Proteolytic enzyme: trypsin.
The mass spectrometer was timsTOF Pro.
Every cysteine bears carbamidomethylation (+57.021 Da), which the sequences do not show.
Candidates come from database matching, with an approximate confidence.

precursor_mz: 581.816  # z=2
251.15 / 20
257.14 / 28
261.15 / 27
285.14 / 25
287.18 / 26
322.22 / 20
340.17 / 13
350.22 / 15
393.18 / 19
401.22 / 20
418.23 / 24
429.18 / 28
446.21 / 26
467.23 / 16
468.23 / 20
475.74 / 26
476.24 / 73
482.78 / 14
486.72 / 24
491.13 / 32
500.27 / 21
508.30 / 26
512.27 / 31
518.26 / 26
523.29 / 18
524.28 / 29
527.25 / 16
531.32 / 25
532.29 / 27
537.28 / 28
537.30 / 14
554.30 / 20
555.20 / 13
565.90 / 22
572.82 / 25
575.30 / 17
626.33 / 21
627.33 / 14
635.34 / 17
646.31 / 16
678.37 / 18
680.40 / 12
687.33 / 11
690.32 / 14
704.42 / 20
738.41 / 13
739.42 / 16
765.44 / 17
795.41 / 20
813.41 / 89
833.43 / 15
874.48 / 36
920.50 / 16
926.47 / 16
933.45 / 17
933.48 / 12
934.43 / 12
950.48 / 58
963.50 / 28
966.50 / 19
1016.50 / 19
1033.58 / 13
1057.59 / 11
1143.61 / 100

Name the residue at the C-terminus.
Lysine, symbol K.

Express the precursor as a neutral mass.
That works out to 1161.617 Da: (m/z − 1.00728) × 2.

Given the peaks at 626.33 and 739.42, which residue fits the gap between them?
Gap 113.09: leucine or isoleucine (L/I), residue mass 113.08.

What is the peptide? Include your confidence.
{"VLHFELYNK": 0.99}

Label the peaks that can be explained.
813.41 y6; 950.48 y7; 261.15 y2; 532.29 y8^2+; 475.74 y7^2+; 572.82 prec-H2O^2+; 626.33 b5; 322.22 a3; 795.41 y6-H2O; 1016.50 b8; 933.45 y7-NH3; 739.42 b6; 467.23 y7-NH3^2+; 350.22 b3; 537.30 y4

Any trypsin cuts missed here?
Missed sites: 0.

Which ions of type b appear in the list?
b3, b5, b6 and b8.

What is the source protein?
Transcriptional regulator, TetR family (SAMN05444388_102475, A0A1M5JD15), residues 113 to 121.